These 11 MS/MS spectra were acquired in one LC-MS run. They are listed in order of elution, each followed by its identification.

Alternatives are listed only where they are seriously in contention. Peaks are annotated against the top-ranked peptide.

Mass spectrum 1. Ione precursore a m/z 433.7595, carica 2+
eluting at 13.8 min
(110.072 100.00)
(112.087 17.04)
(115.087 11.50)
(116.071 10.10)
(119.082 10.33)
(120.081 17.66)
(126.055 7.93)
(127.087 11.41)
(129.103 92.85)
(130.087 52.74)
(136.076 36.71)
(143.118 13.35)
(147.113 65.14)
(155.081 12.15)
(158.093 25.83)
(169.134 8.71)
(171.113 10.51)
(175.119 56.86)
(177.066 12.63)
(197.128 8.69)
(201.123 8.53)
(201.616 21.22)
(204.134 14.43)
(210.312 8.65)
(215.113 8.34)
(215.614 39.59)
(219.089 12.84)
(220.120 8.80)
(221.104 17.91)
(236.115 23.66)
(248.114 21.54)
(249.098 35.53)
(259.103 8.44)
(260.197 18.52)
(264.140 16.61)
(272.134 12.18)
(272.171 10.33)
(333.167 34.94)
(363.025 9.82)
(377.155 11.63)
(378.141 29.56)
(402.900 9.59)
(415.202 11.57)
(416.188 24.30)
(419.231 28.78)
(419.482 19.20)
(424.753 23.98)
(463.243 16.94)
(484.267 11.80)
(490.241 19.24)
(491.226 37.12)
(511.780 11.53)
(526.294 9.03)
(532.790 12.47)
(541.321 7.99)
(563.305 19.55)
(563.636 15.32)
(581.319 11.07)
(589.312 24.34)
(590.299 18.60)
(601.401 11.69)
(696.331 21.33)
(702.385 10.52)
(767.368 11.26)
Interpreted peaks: y1 +K at 147.113, y2 +L at 260.197, y5 +EIV at 601.401, y1-H2O at 129.103, y1-NH3 at 130.087, b2-H2O at 248.114, b2-NH3 at 249.098, b3-H2O at 377.155, b3-NH3 at 378.141, b4-H2O at 490.241, b4-NH3 at 491.226, b5-H2O at 589.312, b5-NH3 at 590.299, b6-H2O at 702.385, prec-H2O++ at 424.753, imm. H at 110.072
Candidate: QHEIVLK [98%]
PTMs: none; Formula: C39H67N11O11; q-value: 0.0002

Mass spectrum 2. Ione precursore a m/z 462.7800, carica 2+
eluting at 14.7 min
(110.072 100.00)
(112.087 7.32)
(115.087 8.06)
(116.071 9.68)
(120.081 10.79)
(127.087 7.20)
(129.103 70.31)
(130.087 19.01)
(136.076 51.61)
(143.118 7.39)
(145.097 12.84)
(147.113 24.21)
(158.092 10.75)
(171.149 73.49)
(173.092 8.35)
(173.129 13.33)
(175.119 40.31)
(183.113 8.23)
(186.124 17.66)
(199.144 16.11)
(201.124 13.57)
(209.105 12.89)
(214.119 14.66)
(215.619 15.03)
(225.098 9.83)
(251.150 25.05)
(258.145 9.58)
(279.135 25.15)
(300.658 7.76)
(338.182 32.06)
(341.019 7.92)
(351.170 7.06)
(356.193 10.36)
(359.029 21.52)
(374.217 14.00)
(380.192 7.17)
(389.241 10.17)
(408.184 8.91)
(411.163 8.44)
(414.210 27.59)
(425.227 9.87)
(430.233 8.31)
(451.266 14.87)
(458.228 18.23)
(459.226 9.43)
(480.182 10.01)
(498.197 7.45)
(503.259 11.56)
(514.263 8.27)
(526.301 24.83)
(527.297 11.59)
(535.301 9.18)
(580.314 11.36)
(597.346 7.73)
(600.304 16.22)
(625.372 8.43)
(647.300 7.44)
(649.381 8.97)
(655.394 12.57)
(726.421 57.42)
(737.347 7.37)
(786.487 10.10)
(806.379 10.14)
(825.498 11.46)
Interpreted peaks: y1 +K at 147.113, y3 +LE at 389.241, y4 +H at 526.301, y5 +V at 625.372, y6 +T at 726.421, y7 +V at 825.498, b2 +VV at 199.144, y1-H2O at 129.103, y1-NH3 at 130.087, y2-H2O at 258.145, a2 at 171.149, internal-TVH at 338.182, internal-HLE at 380.192, internal-TVHL at 451.266, imm. H at 110.072
Candidate: VVTVHLEK [99%]
PTMs: none; Formula: C42H73N11O12; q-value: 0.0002

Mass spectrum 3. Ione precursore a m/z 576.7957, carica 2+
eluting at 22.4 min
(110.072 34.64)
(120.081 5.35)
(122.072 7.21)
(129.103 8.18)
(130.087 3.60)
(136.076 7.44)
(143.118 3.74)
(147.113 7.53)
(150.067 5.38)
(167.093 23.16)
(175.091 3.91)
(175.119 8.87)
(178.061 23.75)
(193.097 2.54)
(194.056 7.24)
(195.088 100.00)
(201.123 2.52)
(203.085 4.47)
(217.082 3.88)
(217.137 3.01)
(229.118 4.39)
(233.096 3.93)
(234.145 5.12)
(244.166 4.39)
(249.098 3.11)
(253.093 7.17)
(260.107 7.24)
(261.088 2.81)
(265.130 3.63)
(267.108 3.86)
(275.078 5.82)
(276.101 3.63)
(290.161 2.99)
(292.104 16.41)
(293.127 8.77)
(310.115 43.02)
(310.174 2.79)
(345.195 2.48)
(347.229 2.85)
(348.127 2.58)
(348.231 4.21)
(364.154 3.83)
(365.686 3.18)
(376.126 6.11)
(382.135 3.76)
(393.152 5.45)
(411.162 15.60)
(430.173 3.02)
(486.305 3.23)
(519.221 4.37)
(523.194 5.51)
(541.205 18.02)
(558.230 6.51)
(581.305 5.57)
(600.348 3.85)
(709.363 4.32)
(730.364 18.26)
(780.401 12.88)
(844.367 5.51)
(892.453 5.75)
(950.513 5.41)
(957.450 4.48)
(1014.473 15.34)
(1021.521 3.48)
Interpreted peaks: y1 +R at 175.119, y5 at 581.305, y6 +Q at 709.363, y7 +A at 780.401, y9 +GI at 950.513, b2 +MA at 203.085, b3 +G at 260.107, a2 at 175.091, imm. Y at 136.076
Candidate: MAGIAQGVYSR [90%]
PTMs: none; Formula: C49H81N15O15S; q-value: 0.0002

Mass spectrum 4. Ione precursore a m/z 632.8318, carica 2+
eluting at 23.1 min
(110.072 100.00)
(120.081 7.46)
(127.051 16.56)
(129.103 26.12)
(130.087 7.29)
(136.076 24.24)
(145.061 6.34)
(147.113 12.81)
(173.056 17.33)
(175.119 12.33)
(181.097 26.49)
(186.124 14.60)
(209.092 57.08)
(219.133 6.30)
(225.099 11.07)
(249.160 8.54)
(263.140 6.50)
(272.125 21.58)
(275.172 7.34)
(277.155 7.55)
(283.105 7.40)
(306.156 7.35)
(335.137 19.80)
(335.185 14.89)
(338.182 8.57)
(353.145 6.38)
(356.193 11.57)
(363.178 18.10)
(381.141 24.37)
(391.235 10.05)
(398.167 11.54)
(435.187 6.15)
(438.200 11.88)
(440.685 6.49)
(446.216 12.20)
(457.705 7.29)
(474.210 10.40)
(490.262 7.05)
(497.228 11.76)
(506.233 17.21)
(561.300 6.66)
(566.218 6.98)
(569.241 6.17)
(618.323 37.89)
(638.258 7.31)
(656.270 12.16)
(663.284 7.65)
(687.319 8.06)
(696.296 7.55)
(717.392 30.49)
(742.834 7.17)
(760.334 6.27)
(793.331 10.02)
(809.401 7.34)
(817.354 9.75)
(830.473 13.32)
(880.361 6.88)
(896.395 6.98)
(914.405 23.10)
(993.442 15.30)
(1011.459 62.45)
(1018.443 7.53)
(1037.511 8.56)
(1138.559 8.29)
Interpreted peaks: y1 +K at 147.113, y3 +AG at 275.172, y5 +TN at 490.262, y6 +A at 561.300, y7 +G at 618.323, y8 +V at 717.392, y9 +L at 830.473, b2 +GD at 173.056, b3 +V at 272.125, b4 +Y at 435.187, y1-H2O at 129.103, y1-NH3 at 130.087, y2-H2O at 186.124, a2 at 145.061, imm. Y at 136.076
Candidate: GDVYLVGATNAGK [99%]
PTMs: none; Formula: C55H89N15O19; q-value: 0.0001

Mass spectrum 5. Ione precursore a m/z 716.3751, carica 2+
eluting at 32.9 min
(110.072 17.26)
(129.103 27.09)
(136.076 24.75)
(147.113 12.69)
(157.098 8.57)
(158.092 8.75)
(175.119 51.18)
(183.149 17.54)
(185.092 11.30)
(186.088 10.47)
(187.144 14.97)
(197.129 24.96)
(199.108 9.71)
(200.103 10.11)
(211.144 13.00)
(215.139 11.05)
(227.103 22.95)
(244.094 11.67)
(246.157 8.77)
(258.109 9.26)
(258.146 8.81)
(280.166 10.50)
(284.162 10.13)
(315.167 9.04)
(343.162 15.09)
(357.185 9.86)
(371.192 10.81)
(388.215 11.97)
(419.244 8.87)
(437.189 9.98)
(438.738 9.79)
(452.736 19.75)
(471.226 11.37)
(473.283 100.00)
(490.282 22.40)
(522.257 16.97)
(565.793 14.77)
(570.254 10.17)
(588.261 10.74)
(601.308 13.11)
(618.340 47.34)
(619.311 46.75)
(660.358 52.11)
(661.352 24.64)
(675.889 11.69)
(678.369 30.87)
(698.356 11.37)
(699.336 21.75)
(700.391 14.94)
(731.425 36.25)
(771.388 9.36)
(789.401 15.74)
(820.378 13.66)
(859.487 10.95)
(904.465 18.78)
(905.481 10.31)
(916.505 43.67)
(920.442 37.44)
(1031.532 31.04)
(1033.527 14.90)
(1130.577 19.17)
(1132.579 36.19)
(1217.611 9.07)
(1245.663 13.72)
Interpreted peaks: y1 +K at 147.113, y6 at 660.358, y7 +E at 789.401, y8 +M at 920.442, y9 +L at 1033.527, y10 +P at 1130.577, y10++ at 565.793, y11 +S at 1217.611, b2 +IT at 215.139, y1-H2O at 129.103, y2-H2O at 258.146, y7-H2O at 771.388, b2-H2O at 197.129, b3-H2O at 284.162, a2 at 187.144, internal-PLME at 471.226
Candidate: ITSPLMEPSSIEK [99%]
PTMs: none; Formula: C62H106N14O22S; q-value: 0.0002
Likely also present: KIHNANPELTDGQIQAMLR [z=3] - y1 at 175.119, y3 at 419.244, y4 at 490.282, y5 at 618.340, b6 at 678.369, y6 at 731.425, y7 at 859.487, b8 at 904.465, y8 at 916.505, y9 at 1031.532, y10 at 1132.579, y11 at 1245.663

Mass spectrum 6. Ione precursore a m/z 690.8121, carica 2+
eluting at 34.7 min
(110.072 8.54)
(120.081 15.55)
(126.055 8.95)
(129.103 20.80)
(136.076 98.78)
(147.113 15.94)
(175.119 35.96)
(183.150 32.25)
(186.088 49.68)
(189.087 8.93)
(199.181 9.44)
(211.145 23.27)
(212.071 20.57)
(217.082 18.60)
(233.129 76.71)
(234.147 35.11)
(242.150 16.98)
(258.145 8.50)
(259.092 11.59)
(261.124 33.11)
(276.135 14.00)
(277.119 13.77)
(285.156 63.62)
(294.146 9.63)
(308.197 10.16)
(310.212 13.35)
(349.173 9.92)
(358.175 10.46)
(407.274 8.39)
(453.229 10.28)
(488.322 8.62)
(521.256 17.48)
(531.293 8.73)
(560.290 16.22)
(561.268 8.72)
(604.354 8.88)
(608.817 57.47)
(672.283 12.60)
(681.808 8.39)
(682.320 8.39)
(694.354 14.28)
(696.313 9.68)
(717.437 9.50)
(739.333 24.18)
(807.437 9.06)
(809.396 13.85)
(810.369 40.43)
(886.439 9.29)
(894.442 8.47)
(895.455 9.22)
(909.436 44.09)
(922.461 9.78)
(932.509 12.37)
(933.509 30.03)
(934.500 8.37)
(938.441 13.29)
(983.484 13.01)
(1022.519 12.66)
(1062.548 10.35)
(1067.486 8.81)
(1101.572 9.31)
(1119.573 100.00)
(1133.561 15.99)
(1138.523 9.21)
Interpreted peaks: y1 +R at 175.119, y3 +FM at 453.229, y5 +QD at 696.313, y6 +L at 809.396, y7 +E at 938.441, y8 +E at 1067.486, y9 +A at 1138.523, prec-H2O++ at 681.808, imm. F at 120.081
Candidate: QNAEELQDFMR [90%]
PTMs: none; Formula: C57H89N17O21S; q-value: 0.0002
Likely also present: YPPIVASMTADSK [z=2] - y1 at 147.113, y2 at 234.147, b2 at 261.124, y3 at 349.173, b3 at 358.175, y5 at 521.256, y7 at 739.333, y8 at 810.369, y9 at 909.436, y10 at 1022.519, y11 at 1119.573

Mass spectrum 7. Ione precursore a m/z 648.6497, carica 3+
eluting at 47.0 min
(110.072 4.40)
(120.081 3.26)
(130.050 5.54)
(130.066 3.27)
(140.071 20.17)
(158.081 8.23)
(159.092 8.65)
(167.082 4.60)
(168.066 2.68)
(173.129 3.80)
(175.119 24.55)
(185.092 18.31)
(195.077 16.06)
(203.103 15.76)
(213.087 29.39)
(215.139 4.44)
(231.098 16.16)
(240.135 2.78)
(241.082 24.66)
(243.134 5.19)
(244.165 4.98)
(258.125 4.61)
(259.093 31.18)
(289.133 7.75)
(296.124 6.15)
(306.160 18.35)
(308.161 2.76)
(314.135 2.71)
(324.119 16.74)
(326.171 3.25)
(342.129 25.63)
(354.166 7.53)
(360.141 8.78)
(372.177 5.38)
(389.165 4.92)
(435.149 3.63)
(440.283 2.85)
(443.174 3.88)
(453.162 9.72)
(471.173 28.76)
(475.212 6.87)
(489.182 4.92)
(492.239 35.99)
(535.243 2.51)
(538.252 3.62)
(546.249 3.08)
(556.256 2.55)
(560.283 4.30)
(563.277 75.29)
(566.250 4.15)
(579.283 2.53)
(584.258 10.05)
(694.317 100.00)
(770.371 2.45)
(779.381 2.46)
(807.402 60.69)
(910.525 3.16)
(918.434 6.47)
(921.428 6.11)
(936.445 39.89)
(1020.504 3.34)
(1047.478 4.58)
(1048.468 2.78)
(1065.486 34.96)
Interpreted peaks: y1 +R at 175.119, y5 at 535.243, y9 at 921.428, y10 +V at 1020.504, y11++ +H at 579.283, y15++ at 779.381, y15-H2O++ at 770.371, b3-H2O at 240.135, imm. H at 110.072
Candidate: GSLESIAEHVDASLSGSER [90%]
PTMs: none; Formula: C79H130N24O33; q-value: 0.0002
Likely also present: ETEELMAWMR [z=2] - b2 at 231.098, y2 at 306.160, b3 at 360.141, b4 at 489.182, y3 at 492.239, y4 at 563.277, y5 at 694.317, y6 at 807.402, y7 at 936.445, y8 at 1065.486

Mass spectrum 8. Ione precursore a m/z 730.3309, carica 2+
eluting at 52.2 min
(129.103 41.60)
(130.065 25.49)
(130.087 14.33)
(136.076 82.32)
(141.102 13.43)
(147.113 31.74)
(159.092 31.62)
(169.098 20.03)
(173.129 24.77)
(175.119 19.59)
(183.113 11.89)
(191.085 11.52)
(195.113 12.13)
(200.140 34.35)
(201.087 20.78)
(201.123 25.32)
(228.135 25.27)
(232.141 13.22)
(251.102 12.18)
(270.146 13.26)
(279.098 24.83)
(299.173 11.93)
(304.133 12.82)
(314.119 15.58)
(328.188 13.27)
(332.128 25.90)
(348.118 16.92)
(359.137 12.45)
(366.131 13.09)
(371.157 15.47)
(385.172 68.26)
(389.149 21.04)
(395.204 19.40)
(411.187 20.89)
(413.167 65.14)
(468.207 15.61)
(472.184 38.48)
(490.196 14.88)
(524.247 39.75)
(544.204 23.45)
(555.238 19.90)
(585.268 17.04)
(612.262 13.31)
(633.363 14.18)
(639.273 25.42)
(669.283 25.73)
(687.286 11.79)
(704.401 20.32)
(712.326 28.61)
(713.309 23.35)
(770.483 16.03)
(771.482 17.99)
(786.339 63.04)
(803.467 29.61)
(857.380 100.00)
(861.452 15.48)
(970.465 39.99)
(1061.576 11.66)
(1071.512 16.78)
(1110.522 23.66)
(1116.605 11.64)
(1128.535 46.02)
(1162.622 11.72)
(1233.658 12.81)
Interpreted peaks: y1 +R at 175.119, y2 +G at 232.141, y10 at 1128.535, b3 +SPM(+15.99) at 332.128, y10-H2O at 1110.522, b3-H2O at 314.119, a3 at 304.133
Candidate: SPM(+15.99)SFFDTTPTGR [90%]
PTMs: oxidation on M3; Formula: C63H94N16O22S; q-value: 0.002

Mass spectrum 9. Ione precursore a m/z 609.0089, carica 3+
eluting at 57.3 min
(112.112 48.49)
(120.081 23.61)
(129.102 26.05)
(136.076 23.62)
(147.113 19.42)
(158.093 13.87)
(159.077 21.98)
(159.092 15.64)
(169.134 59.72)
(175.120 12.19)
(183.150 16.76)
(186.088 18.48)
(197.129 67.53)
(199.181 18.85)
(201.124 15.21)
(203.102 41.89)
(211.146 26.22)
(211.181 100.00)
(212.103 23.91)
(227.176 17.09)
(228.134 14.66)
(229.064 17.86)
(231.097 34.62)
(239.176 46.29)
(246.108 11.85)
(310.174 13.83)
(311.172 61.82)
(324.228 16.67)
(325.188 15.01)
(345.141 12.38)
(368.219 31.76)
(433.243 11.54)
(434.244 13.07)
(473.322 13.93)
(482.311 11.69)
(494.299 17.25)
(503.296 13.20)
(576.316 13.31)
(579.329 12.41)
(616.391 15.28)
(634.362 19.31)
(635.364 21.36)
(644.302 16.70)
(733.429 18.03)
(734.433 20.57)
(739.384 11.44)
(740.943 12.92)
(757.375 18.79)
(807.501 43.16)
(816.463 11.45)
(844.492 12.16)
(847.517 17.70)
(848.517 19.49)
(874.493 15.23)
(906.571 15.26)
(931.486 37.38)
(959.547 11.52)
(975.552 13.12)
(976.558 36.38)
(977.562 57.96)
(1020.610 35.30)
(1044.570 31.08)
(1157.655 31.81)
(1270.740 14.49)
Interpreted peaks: y1 +R at 175.120, y4 +KIG at 473.322, y7 +EVD at 816.463, y8 +D at 931.486, y9 +I at 1044.570, y10 +L at 1157.655, y10++ at 579.329, y11 +I at 1270.740, y13++ +PL at 740.943, y13+++ at 494.299, b2 +TE at 231.097, b3 +N at 345.141, y1-NH3 at 158.093, a2 at 203.102
Candidate: TENPLILIDEVDKIGR [99%]
PTMs: none; Formula: C80H137N21O27; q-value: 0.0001

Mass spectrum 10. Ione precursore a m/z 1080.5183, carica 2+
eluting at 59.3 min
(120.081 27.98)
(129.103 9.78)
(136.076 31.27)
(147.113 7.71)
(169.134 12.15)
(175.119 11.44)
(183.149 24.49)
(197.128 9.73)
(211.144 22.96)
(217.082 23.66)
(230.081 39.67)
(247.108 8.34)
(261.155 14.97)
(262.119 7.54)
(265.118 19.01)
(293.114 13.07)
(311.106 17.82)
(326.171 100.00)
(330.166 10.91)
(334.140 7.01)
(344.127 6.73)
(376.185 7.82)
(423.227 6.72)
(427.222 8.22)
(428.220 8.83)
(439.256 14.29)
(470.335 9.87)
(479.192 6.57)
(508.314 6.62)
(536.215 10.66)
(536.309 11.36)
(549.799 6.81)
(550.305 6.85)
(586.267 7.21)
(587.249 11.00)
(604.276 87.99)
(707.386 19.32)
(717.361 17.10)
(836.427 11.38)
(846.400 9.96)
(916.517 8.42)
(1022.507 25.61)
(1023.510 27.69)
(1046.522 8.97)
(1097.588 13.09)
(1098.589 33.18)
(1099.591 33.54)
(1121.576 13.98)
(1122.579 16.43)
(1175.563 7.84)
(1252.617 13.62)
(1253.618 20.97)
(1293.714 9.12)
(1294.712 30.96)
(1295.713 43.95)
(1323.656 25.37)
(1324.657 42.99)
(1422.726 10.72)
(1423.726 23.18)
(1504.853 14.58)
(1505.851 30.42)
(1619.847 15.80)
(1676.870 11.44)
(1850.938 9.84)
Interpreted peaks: y1 +R at 175.119, y6 at 707.386, y7 +E at 836.427, y8 +W at 1022.507, y9 +V at 1121.576, y10 +M at 1252.617, y11 +A at 1323.656, y12 +V at 1422.726, b2 +YM(+15.99) at 311.106, b2-CH4SO at 247.108, b3-CH4SO at 334.140, imm. Y at 136.076, y8 M+1 at 1023.510, y9 M+1 at 1122.579, y10 M+1 at 1253.618
Candidate: YM(+15.99)SSGPVVAMVWEGYNVVR [99%]
PTMs: oxidation on M2; Formula: C97H146N24O28S2; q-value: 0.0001
Likely also present: SELPLDPLPVPTEEGNPLLK [z=2] - y1 at 147.113, b2 at 217.082, b3 at 330.166, b4 at 427.222, y4 at 470.335, y10 at 1097.588, y12 at 1293.714

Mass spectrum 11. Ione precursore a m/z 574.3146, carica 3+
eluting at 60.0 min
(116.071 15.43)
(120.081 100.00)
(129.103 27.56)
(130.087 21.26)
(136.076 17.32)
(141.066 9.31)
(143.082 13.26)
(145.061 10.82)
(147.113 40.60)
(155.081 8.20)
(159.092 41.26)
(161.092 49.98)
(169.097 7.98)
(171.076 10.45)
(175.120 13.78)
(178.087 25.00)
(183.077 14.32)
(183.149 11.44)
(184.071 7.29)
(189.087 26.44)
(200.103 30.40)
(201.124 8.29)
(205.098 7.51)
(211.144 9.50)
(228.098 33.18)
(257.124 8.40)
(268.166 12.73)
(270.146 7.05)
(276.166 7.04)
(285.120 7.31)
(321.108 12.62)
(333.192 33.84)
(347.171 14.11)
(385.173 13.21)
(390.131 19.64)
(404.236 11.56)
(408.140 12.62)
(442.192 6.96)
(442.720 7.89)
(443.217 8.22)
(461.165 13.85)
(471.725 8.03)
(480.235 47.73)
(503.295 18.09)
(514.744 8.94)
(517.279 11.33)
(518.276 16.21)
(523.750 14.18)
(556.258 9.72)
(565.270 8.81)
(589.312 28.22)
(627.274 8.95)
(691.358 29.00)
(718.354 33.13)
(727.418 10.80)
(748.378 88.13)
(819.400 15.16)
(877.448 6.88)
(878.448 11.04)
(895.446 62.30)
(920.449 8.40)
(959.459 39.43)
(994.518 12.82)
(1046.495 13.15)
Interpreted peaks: y1 +R at 175.120, y2 +T at 276.166, y4 +NL at 503.295, y6 +GM at 691.358, y7 +G at 748.378, y8 +F at 895.446, y9 +V at 994.518, b2 +AQ at 200.103, b3 +F at 347.171, b5 +IG at 517.279, b7 +PL at 727.418, b2-NH3 at 183.077, internal-IGP at 268.166, imm. F at 120.081
Candidate: AQFIGPLVFGGMNLTR [99%]
PTMs: none; Formula: C79H125N21O20S; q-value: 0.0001

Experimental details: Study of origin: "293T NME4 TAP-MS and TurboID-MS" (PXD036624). Species of origin: Homo sapiens. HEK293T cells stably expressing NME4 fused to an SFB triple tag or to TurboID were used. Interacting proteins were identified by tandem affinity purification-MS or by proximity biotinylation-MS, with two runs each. Experimental condition: strain: HEK293T; material: cells; treatment: bait: NME4. The protease used was trypsin. Measured on Q Exactive HF (HCD).